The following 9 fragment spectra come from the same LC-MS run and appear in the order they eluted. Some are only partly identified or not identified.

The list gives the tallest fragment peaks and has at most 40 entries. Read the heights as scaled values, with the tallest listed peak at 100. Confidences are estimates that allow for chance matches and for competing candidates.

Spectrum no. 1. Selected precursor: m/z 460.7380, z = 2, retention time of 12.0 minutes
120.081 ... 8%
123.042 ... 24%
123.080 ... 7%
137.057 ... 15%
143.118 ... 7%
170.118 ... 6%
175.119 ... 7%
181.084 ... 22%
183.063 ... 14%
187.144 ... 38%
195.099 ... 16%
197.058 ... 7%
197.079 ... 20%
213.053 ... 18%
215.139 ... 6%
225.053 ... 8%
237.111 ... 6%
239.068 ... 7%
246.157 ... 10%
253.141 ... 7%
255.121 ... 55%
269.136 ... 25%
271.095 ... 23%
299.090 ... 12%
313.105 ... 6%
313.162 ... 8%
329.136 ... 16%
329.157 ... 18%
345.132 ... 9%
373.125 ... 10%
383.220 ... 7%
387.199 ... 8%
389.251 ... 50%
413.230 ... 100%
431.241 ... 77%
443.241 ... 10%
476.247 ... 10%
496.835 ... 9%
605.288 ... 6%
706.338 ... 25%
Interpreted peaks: y1 = 175.119; a2 = 187.144; b2 = 215.139; y2 = 246.157; y4 = 476.247; y5 = 605.288; y6 = 706.338
Best candidate: TLTETEAR
Est. probability: 80%
Competing matches: none found

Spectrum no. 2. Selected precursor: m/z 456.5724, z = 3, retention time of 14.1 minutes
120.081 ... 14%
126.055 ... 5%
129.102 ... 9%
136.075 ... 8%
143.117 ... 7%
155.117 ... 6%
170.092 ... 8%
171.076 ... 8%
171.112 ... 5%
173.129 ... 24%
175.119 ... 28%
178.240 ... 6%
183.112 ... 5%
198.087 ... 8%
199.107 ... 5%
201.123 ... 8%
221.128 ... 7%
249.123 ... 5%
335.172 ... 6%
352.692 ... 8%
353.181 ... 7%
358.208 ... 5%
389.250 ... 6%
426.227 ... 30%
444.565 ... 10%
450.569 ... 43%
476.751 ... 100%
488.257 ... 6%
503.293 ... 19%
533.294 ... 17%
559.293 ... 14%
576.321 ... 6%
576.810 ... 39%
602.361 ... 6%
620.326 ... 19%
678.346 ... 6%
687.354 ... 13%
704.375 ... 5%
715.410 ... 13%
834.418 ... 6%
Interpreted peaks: Imm-F = 120.081; SI-CO internal = 173.129; y1 = 175.119; SI-H2O internal = 183.112; b2-H2O = 198.087; SI internal = 201.123; TF-CO internal = 221.128; TF internal = 249.123; y6^2 = 352.692; y7^2 = 426.227; parent-H2O^3 = 450.569; y8^2 = 476.751; y9^2 = 533.294; y5-NH3 = 559.293; y5 = 576.321; y10^2 = 576.810; y11^2 = 620.326; y6-NH3 = 687.354; y6 = 704.375; y7-NH3 = 834.418
Best candidate: QSSITFQSGSR[Methyl]R
Est. probability: 85%
Competing matches: none found

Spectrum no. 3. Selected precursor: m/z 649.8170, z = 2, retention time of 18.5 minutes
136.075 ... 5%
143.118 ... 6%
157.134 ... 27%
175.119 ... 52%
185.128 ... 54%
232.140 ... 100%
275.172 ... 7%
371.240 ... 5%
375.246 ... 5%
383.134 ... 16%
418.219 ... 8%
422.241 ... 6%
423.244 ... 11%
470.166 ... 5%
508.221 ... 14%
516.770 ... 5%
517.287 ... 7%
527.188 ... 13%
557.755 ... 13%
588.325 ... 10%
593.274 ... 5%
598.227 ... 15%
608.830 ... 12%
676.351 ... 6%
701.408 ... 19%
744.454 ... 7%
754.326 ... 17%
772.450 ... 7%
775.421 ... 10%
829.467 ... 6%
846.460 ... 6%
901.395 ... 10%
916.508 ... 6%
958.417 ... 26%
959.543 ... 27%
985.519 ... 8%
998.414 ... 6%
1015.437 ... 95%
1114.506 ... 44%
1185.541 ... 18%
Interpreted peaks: a2 = 157.134; y1 = 175.119; b2 = 185.128; y2 = 232.140; y3 = 383.134; GGFR internal = 418.219; y4 = 470.166; y10^2 = 508.221; y5 = 527.188; y11^2 = 557.755; y12^2 = 593.274; y6 = 598.227; b7 = 701.408; a8 = 744.454; y7 = 754.326; b8 = 772.450; b9 = 829.467; y8 = 901.395; b10 = 916.508; y9 = 958.417; y10-NH3 = 998.414; y10 = 1015.437; y11 = 1114.506; y12 = 1185.541
Best candidate: IAVGGFRAGSC[Trioxidation]GR
Est. probability: 90%
Competing matches: none found

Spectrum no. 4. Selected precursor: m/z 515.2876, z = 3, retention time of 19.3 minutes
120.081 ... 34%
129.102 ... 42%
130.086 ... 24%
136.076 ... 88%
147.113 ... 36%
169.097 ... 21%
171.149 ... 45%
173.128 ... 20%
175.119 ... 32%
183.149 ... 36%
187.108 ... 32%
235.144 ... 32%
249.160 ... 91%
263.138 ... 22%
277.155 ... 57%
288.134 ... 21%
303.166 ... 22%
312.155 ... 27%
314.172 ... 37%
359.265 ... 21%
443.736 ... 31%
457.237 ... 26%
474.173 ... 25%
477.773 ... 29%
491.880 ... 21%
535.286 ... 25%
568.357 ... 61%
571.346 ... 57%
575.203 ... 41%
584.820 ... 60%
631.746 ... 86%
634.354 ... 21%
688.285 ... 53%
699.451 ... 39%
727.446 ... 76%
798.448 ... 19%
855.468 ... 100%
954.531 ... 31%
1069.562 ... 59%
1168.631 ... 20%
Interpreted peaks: y1-H2O = 129.102; y1-NH3 = 130.086; Imm-Y = 136.076; y1 = 147.113; AP internal = 169.097; YV-CO internal = 235.144; a2 = 249.160; YV internal = 263.138; b2 = 277.155; VVD internal = 314.172; y9^2 = 477.773; y10^2 = 535.286; y5 = 568.357; y11^2 = 584.820; y12^2 = 634.354; y7 = 798.448; y8 = 855.468; y9 = 954.531; y10 = 1069.562; y11 = 1168.631
Best candidate: IYVVDVGSE[Methyl]PRAPK
Est. probability: 85%
Competing matches: none found

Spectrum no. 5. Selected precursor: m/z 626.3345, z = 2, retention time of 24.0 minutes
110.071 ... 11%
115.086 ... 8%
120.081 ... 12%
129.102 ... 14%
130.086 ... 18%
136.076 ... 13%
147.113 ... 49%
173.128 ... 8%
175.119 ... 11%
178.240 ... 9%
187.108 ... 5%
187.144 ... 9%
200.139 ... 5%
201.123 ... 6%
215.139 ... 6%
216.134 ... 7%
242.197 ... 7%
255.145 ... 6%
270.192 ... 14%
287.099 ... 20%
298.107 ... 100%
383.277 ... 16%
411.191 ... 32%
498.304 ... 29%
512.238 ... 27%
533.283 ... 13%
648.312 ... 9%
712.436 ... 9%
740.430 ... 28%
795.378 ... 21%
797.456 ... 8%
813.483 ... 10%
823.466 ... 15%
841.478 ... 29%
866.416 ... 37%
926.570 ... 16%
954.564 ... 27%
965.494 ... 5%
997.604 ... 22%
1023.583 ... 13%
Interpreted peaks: y1-H2O = 129.102; y1-NH3 = 130.086; y1 = 147.113; LT-CO internal = 187.144; LT internal = 215.139; a2 = 242.197; b2 = 270.192; y2 = 298.107; b3 = 383.277; y3 = 411.191; b4 = 498.304; y4 = 512.238; a6 = 712.436; b6 = 740.430; a7 = 813.483; b7-H2O = 823.466; b7 = 841.478; a8 = 926.570; b8 = 954.564
Best candidate: RILDELTLC[Trioxidation]K
Est. probability: 90%
Competing matches: none found

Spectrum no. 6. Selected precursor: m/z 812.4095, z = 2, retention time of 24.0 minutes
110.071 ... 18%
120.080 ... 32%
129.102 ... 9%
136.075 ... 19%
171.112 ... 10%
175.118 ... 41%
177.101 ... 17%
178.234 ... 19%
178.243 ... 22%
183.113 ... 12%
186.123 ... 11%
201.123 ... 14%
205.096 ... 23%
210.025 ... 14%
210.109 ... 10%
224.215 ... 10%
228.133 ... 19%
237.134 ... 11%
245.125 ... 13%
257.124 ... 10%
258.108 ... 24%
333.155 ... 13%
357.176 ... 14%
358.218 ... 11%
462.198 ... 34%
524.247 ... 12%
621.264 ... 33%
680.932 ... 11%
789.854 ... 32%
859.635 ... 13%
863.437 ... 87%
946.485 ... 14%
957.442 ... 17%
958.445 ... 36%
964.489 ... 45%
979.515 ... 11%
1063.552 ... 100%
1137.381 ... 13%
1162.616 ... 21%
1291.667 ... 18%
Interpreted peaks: Imm-F = 120.080; y1 = 175.118; a2 = 177.101; VT-H2O internal = 183.113; VT internal = 201.123; b2 = 205.096; NI internal = 228.133; y2-NH3 = 245.125; QE internal = 258.108; b3 = 333.155; QEV internal = 357.176; b4 = 462.198; y7 = 863.437; y8-H2O = 946.485; y8 = 964.489; y9 = 1063.552; y10 = 1162.616; y11 = 1291.667
Best candidate: GFQEVVTP[Oxidation]NIFNSR
Est. probability: 70%
Competing matches: none found

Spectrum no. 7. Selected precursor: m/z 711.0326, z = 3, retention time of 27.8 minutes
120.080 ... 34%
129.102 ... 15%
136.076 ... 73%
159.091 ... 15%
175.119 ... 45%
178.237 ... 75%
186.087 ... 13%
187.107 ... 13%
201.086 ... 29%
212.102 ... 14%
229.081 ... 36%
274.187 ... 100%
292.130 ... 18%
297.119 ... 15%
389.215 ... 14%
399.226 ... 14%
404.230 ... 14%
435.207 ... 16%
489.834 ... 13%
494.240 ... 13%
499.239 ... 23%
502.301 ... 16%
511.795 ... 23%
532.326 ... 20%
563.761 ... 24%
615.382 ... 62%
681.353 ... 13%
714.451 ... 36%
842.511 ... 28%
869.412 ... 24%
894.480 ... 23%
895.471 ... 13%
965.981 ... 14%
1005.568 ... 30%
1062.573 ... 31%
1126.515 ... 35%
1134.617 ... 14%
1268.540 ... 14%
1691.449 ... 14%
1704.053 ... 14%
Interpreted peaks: Imm-Y = 136.076; y1 = 175.119; a2 = 201.086; b2 = 229.081; y2 = 274.187; YQ internal = 292.130; y3 = 389.215; b7^2 = 435.207; b8^2 = 499.239; y4 = 502.301; b9^2 = 563.761; y5 = 615.382; y6 = 714.451; y7 = 842.511; b7 = 869.412; y14^2 = 895.471; y8 = 1005.568; b9 = 1126.515; y9 = 1134.617
Best candidate: [Acetyl]-ADLERQNQEYQVLLDVR
Est. probability: 85%
Competing matches: none found

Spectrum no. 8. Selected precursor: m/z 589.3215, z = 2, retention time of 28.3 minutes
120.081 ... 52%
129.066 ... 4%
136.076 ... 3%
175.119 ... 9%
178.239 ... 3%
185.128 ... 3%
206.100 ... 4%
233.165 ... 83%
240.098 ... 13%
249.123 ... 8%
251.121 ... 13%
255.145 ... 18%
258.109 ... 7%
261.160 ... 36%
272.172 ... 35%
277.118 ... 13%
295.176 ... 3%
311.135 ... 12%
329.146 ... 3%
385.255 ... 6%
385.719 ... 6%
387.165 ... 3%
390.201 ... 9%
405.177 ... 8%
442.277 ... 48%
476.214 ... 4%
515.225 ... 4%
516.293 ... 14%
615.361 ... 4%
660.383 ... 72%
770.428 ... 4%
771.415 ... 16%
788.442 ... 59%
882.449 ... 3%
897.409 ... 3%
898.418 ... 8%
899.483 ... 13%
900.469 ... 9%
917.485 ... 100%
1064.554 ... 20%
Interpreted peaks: none
Best candidate: unknown

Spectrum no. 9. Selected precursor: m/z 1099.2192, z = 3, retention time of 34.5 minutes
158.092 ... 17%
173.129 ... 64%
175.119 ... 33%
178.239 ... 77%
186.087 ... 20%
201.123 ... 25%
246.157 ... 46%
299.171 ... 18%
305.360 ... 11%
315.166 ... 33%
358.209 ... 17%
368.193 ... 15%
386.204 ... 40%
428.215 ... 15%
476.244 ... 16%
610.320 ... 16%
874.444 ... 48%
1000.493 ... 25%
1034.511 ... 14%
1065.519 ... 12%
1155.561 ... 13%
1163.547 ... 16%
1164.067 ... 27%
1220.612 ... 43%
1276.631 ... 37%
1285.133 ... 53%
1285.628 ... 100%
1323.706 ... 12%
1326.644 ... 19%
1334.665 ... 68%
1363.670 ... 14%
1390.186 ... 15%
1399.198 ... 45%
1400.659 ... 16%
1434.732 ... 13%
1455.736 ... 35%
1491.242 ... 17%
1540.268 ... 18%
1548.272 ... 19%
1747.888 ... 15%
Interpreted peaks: y1-NH3 = 158.092; a2 = 173.129; y1 = 175.119; NA internal = 186.087; b2 = 201.123; y2 = 246.157; NAL internal = 299.171; b3 = 315.166; a4 = 358.209; b4-H2O = 368.193; b4 = 386.204; NALE internal = 428.215; y4 = 476.244; b6-H2O = 610.320; y15^2 = 874.444; y17^2 = 1000.493; y9 = 1034.511; y20-NH3^2 = 1155.561; y10 = 1163.547; y20^2 = 1164.067; y21^2 = 1220.612; y11 = 1276.631; y22^2 = 1285.133; y22^2 iso1 = 1285.628; y23^2 = 1334.665; y12 = 1363.670; y24-H2O^2 = 1390.186; y24^2 = 1399.198; y25^2 = 1455.736; y26^2 = 1491.242; y27^2 = 1548.272; y15 = 1747.888
Best candidate: TVNALEVELQAQHN[Deamidated]LRDSLENTLTETEAR
Est. probability: 98%
Competing matches: none found

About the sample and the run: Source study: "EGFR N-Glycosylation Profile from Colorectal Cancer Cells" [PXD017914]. Organism(s): Homo sapiens. The peptides come from proteins digested with trypsin. Fragmentation by HCD; spectra measured on Orbitrap Fusion.